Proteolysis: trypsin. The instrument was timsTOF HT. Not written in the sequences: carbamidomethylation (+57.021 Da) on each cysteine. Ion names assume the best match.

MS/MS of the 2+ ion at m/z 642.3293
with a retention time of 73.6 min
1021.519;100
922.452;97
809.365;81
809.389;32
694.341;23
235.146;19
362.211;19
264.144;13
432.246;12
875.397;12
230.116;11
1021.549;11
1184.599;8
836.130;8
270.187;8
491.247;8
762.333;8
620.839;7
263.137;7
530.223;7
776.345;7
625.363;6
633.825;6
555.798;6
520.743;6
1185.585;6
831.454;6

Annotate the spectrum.
235.146 [a2]; 263.137 [b2]; 362.211 [b3]; 432.246 [y4]; 491.247 [int YVLD]; 633.825 [p-NH3++]; 694.341 [y6]; 809.365 [y7]; 922.452 [y8]; 1021.519 [y9]; 1184.599 [y10]

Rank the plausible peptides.
1. VYVLDFDGDIK (secure)